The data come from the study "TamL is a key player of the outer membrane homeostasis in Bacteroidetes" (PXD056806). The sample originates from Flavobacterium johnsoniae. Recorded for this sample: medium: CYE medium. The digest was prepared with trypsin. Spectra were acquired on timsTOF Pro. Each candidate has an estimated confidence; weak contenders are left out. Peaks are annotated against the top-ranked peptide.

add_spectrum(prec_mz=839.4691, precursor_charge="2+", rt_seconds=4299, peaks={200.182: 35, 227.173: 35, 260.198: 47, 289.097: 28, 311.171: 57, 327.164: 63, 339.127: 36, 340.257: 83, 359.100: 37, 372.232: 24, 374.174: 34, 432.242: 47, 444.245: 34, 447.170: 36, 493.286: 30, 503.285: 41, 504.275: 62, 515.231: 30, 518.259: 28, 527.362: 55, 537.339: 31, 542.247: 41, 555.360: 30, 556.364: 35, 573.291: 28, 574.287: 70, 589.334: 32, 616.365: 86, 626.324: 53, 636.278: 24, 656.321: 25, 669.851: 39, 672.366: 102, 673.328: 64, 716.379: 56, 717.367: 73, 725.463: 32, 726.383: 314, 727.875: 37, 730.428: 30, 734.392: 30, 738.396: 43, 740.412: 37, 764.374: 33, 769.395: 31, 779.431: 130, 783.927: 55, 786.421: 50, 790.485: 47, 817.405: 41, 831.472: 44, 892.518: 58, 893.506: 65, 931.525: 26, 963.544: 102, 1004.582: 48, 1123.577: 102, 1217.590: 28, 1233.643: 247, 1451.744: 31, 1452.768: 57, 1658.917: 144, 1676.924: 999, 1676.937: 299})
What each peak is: 432.242 -> y4, 503.285 -> y5, 616.365 -> y6, 779.431 -> y7, 892.518 -> y8, 963.544 -> y9, 1123.577 -> y10, 626.324 -> y11²⁺, 669.851 -> y12²⁺, 1451.744 -> y13, 726.383 -> y13²⁺, 227.173 -> b2, 340.257 -> b3, 555.360 -> b5, 786.421 -> b7, 1233.643 -> y11-H2O, 717.367 -> y13-H2O²⁺, 537.339 -> b5-H2O, 769.395 -> b7-NH3
Assignment: IILSQC[Carbamidomethyl]AIYLATSPK
Assignment confidence: firm
Also possible: none
Modifications: carbamidomethylation on C6
Molecular formula: C76H128N18O22S
Monoisotopic mass: 1676.9171 Da
Precursor mass error: +3.9 ppm
Bonds covered: 10 of 14
From protein: Replication-associated recombination protein A (SAMN05444388_103400, A0A1M5LAJ1)
Species: Flavobacterium johnsoniae
Order not shown by the fragments: T12-K15